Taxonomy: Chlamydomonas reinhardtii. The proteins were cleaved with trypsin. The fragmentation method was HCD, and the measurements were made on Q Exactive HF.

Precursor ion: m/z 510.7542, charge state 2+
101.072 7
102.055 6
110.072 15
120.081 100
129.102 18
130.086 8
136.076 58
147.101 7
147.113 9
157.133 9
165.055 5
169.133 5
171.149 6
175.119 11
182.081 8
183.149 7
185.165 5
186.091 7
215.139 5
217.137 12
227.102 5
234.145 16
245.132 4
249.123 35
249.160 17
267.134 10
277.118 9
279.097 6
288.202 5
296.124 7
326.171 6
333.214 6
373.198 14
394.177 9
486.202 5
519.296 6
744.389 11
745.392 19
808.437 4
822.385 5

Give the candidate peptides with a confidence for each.
  FEFTYVSK | 98%

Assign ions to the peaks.
| m/z | ion |
|---|---|
| 147.113 | y1 +K |
| 234.145 | y2 +S |
| 333.214 | y3 +V |
| 744.389 | y6 +FTY |
| 277.118 | b2 +FE |
| 129.102 | y1-18 |
| 130.086 | y1-17 |
| 249.123 | a2 |
| 102.055 | immonium E |
| 120.081 | immonium F |
| 136.076 | immonium Y |